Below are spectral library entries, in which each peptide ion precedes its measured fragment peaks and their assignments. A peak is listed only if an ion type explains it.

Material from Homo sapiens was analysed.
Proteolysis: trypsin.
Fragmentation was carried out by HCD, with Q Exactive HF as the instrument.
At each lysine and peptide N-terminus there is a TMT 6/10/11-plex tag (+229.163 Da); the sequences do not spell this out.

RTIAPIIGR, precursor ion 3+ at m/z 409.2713
• 112.0876 16 R-NH3 immonium
• 158.0930 20 y1-NH3+
• 175.1196 46 y1+
• 183.1500 27 int(PI-CO)
• 193.6400 16 b1++
• 211.1447 18 int(PI)
• 215.1147 15 y2-NH3+
• 230.1707 100 intact tag
• 232.1412 14 y2+
• 244.1638 28 b2++
• 278.1825 18 y5++
• 300.7066 6 b3++
• 328.1988 11 y3-NH3+
• 336.2248 29 b4++
• 345.2255 47 y3+
• 384.7512 46 b5++
• 403.2664 7 precursor-H2O+++
• 441.2936 32 b6++
• 458.3099 29 y4+
• 470.2938 36 b2-NH3+
• 487.3197 5 b2+
• 497.8364 8 b7++
• 526.3436 4 b8++
• 538.3377 5 y5-NH3+
• 555.3625 78 y5+
• 583.3789 28 b3-NH3+
• 600.4058 5 b3+
• 626.4005 17 y6+
• 643.4473 6 a4+
• 654.4158 22 b4-NH3+
• 671.4415 9 b4+
• 739.4844 6 y7+
• 840.5318 9 y8+
• 853.5853 7 a6+
• 881.5780 8 b6+
Reliability: confident, 99%

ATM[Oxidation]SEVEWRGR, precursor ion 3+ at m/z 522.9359
• 102.0559 12 E immonium
• 112.0878 5 R-NH3 immonium
• 159.0924 5 W immonium
• 175.1198 8 y1+
• 230.1713 50 intact tag
• 232.1415 4 y2+
• 273.2133 7 a1+
• 287.6653 30 y4++
• 301.2081 4 b1+
• 371.2152 3 y3-NH3+
• 374.2626 3 a2+
• 401.7207 13 y6++
• 402.2573 5 b2+
• 466.2415 4 y7++
• 485.2946 4 b3-CH4SO+
• 501.6041 100 precursor-CH4SO+++
• 557.2971 10 y4-NH3+
• 572.3270 5 b4-CH4SO+
• 636.3292 3 b4+
• 668.3278 3 b9++
• 686.3412 11 y5-NH3+
• 701.3698 15 b5-CH4SO+
• 765.3683 4 b5+
• 785.4078 5 y6-NH3+
• 800.4402 3 b6-CH4SO+
• 802.4384 3 y6+
• 929.4814 4 b7-CH4SO+
Reliability: confident, 99%

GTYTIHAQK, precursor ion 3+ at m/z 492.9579
• 101.0717 4 Q immonium
• 110.0721 100 H immonium
• 136.0763 19 Y immonium
• 230.1711 97 intact tag
• 356.7192 10 y4++
• 376.2769 43 y1+
• 378.2032 5 int(YTI)
• 388.2403 6 b2+
• 451.7517 4 b6++
• 487.3092 10 y2-NH3+
• 504.3371 24 y2+
• 551.3068 11 b3+
• 575.3741 35 y3+
• 624.3583 8 a4+
• 634.3433 9 b4-H2O+
• 652.3517 29 b4+
• 712.4318 7 y4+
• 737.4419 6 a5+
• 747.4293 4 b5-H2O+
• 765.4360 16 b5+
Reliability: confident, 99%